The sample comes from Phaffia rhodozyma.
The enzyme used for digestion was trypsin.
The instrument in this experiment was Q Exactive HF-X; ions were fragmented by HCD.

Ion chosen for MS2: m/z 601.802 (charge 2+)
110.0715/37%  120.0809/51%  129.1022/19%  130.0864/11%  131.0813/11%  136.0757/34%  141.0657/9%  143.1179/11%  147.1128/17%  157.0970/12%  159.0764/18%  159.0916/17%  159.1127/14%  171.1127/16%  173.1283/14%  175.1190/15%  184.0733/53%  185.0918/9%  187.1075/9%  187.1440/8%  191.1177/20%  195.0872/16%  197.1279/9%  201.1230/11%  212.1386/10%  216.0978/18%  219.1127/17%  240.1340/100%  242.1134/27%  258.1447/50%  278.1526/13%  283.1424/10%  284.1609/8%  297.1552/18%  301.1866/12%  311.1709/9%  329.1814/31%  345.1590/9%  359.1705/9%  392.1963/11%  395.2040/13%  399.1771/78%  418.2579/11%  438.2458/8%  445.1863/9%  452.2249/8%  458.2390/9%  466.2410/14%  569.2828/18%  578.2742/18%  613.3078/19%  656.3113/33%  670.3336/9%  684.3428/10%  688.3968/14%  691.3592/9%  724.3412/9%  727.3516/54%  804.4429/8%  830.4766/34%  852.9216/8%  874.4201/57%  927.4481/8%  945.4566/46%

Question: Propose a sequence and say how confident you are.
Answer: GTVAFASGLHGW [confident, 99%]

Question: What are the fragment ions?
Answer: {"Imm-H": 110.07, "Imm-F": 120.08, "a2": 131.08, "b2-H2O": 141.07, "VA-CO internal": 143.12, "b2": 159.08, "Imm-W": 159.09, "VA internal": 171.11, "TV-CO internal": 173.13, "AF-CO internal": 191.12, "HG internal": 195.09, "TV internal": 201.12, "ASG internal": 216.10, "AF internal": 219.11, "b3-H2O": 240.13, "b3": 258.14, "a4": 301.19, "b4-H2O": 311.17, "b4": 329.18, "SGLH internal": 395.20, "y3": 399.18, "b5-H2O": 458.24, "y5": 569.28, "y6": 656.31, "y7": 727.35, "y8": 874.42, "y9-H2O": 927.45, "y9": 945.46}

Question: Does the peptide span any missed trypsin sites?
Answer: No site was missed.

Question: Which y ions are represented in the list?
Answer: y3, y5, y6, y7, y8 and y9.

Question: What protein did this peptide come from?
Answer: Elongation factor 2 (A0A0F7SHF5), residues 199 to 210.

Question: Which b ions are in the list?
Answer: b2, b3 and b4.